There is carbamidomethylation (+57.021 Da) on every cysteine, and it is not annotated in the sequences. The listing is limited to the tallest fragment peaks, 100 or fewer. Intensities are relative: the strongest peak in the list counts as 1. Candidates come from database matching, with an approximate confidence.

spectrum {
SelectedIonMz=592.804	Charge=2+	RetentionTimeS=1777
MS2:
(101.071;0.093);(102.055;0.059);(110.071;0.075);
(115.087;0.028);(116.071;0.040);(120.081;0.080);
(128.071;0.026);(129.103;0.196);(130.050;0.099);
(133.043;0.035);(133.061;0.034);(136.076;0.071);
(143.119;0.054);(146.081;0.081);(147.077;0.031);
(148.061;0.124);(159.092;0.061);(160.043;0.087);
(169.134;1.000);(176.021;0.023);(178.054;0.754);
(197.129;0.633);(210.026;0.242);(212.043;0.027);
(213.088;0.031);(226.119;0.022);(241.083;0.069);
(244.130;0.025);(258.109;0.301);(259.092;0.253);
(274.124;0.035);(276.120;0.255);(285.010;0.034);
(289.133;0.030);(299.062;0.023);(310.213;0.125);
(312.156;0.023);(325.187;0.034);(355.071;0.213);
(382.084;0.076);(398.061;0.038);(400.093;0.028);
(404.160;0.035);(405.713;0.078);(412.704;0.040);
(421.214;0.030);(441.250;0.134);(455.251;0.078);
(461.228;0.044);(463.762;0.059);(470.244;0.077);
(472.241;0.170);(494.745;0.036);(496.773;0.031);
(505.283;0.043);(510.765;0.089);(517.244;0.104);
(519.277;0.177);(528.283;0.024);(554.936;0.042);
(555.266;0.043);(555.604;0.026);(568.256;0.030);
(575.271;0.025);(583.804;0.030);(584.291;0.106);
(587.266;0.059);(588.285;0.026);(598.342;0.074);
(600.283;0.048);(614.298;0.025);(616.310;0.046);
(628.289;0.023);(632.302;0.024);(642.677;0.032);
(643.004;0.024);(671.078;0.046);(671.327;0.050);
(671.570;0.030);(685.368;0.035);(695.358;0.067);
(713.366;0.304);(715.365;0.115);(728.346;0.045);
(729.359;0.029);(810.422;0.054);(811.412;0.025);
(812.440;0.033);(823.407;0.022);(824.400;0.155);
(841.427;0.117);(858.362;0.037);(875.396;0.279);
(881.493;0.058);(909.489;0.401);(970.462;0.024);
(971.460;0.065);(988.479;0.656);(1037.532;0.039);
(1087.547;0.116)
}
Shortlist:
#1 PVLCKDPVQE, probability 99%
Mods: only the fixed ones
Chemical formula: C51H85N13O17S
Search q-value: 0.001
Protein: Pyruvate kinase PKM (PKM, P14618)
Protein's organism: Homo sapiens
Precursor neutral mass: 1183.593 Da
Residues the ladder does not order: none
Marked peaks: imm(Q) at 101.07; imm(E) at 102.06; y1-H2O at 130.05; imm(C(cam)) at 133.04; y1 at 148.06; a2 at 169.13; b2 at 197.13; int(DP) at 213.09; int(KD) at 244.13; y2-H2O at 258.11; y2-NH3 at 259.09; int(LC) at 274.12; y2 at 276.12; int(CK) at 289.13; b3 at 310.21; int(DPV) at 312.16; int(PVQ) at 325.19; int(CKD) at 404.16; b7^2+ at 405.71; b8^2+ at 455.25; b4 at 470.24; y4 at 472.24; y8^2+ at 494.75; b9-NH3^2+ at 510.77; int(LCKD) at 517.24; b9^2+ at 519.28; parent-H2O^2+ at 583.80; parent-NH3^2+ at 584.29; y5 at 587.27; b5 at 598.34; a6 at 685.37; b6-H2O at 695.36; b6 at 713.37; y6 at 715.37; b7 at 810.42; y7-NH3 at 858.36; y7 at 875.40; a8 at 881.49; b8 at 909.49; y8-H2O at 970.46; y8-NH3 at 971.46; y8 at 988.48; y9 at 1087.55

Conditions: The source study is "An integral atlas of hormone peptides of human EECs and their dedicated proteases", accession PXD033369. Sample origin: Homo sapiens. Recorded for this sample: genotype: wild type. Data were acquired on peptides that had not been treated with a protease. Analysis was carried out on Orbitrap Exploris 480.